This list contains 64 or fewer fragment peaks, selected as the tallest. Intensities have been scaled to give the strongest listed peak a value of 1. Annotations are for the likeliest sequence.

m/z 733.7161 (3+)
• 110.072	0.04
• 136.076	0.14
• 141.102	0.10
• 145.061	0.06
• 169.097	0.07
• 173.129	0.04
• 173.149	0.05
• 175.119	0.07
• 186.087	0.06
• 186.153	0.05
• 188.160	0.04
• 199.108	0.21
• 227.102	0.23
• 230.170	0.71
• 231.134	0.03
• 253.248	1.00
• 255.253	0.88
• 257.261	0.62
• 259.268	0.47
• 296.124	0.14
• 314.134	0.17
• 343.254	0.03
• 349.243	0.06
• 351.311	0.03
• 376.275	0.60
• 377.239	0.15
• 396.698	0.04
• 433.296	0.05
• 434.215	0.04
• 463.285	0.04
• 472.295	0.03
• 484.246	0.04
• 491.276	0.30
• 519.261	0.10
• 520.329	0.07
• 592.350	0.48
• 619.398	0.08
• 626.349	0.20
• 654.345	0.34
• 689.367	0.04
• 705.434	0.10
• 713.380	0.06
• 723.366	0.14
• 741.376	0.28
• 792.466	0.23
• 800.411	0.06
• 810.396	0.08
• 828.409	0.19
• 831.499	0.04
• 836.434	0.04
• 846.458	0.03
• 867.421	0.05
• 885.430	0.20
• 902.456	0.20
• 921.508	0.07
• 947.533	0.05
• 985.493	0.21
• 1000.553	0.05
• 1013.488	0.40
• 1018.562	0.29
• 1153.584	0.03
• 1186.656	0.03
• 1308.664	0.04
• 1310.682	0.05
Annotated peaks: immonium Y at 136.076 | internal-PA-CO at 141.102 | internal-SG at 145.061 | internal-PA at 169.097 | internal-GQ at 186.087 | internal-PE-CO at 199.108 | internal-PE at 227.102 | cleaved tag at 230.170 | internal-PES-H2O at 296.124 | internal-PES at 314.134 | a1 at 349.243 | y1 at 376.275 | b1 at 377.239 | a2 at 463.285 | b2 at 491.276 | y3 at 592.350 | a3 at 626.349 | b3 at 654.345 | y4 at 705.434 | a4 at 713.380 | b4-H2O at 723.366 | b4 at 741.376 | y5 at 792.466 | a5 at 800.411 | b5-H2O at 810.396 | b5 at 828.409 | b6-H2O at 867.421 | b6 at 885.430 | y6 at 921.508 | a7 at 985.493 | y7-H2O at 1000.553 | b7 at 1013.488 | y7 at 1018.562 | y9 at 1186.656
Candidate: [TMT6plex]-FNYSSGQPAPESITDK[TMT6plex]
P(correct): 99%
Other contenders: none in contention
Modified residues: a TMT 6/10/11-plex tag on the N-terminus and a TMT 6/10/11-plex tag on K16 | Chemical formula: C92[13C]8H153N21[15N]2O32 | Theoretical neutral mass: 2198.1261 Da | Error: +0.2 ppm | Explained intensity: 60% | Cleavages seen: 13 of 15 | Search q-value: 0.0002 | Precursor neutral mass: 2198.126 Da

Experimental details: Organism(s): Lathyrus oleraceus subsp. oleraceus. The proteins underwent trypsin digestion. Acquisition was done on Q Exactive.